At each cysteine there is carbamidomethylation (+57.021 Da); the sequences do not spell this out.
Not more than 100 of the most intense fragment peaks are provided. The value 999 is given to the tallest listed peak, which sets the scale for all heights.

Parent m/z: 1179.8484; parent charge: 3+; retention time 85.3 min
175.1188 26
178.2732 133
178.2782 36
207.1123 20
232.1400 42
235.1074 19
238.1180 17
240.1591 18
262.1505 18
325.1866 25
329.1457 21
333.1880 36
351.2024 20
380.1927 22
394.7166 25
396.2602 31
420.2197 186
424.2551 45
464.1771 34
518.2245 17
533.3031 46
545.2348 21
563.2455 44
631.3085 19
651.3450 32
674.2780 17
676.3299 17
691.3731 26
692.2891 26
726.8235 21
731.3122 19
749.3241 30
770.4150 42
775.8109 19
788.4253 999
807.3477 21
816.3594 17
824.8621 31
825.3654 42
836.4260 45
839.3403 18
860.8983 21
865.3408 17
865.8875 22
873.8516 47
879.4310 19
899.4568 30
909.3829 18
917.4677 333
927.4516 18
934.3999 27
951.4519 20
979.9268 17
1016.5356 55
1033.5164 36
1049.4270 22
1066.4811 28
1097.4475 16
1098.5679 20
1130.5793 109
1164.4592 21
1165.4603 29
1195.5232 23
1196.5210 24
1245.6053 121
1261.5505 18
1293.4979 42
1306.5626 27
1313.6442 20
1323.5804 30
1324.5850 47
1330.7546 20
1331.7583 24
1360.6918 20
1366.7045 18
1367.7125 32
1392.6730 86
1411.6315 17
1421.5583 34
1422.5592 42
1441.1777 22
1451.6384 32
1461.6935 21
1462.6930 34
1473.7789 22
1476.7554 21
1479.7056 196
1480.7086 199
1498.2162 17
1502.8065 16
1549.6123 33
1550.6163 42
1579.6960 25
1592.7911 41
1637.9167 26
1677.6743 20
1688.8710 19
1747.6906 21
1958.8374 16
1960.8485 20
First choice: LPNVS[+79.9663]SAGQDDEQQQS[+79.9663]VISFDNVEPGTISTGR as its M+2 isotope (likely, 75%) / LPNVSS[+79.9663]AGQDDEQQQS[+79.9663]VISFDNVEPGTISTGR as its M+2 isotope (long shot, 25%)
Species: Saccharomyces cerevisiae
Fragment assignments, taking the likeliest candidate: {"175.1188": "y1", "232.1400": "y2", "333.1880": "y3", "420.2197": "y4", "533.3031": "y5", "691.3731": "y7", "788.4253": "y8", "394.7166": "y8++", "917.4677": "y9", "1016.5356": "y10", "1130.5793": "y11", "1245.6053": "y12", "1392.6730": "y13", "1479.7056": "y14", "1592.7911": "y15", "325.1866": "b3", "424.2551": "b4", "749.3241": "b7", "934.3999": "b9", "1049.4270": "b10", "1164.4592": "b11", "1293.4979": "b12", "1421.5583": "b13", "1549.6123": "b14", "1677.6743": "b15", "770.4150": "y8-H2O", "899.4568": "y9-H2O", "1461.6935": "y14-H2O", "651.3450": "b7-H3PO4", "731.3122": "b7-H2O", "836.4260": "b9-H3PO4", "951.4519": "b10-H3PO4", "1066.4811": "b11-H3PO4", "1195.5232": "b12-H3PO4", "1323.5804": "b13-H3PO4", "1451.6384": "b14-H3PO4", "1579.6960": "b15-H3PO4", "1958.8374": "b18-H3PO4", "396.2602": "a4", "207.1123": "int. SF-CO", "235.1074": "int. SF", "329.1457": "int. DNV", "464.1771": "int. SFDN", "1165.4603": "b11 isotope", "1196.5210": "b12-H3PO4 isotope", "1324.5850": "b13-H3PO4 isotope", "1422.5592": "b13 isotope", "1462.6930": "y14-H2O isotope", "1480.7086": "y14 isotope", "1550.6163": "b14 isotope"}

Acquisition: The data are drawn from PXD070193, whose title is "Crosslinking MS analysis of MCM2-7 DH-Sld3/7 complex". The sample was sourced from Saccharomyces cerevisiae. Recorded for this sample: run type: fraction series; material: purified MCM2-7 double hexamer-Sld3/Sld7 protein complex; treatment: BS3 crosslinking; dose: 5 mM BS3; extract: tryptic peptides, size exclusion enriched crosslinked peptides; fraction: SEC fraction 7. Enzymatic digestion was performed using trypsin. What were the spectra measured on? Orbitrap Fusion Lumos.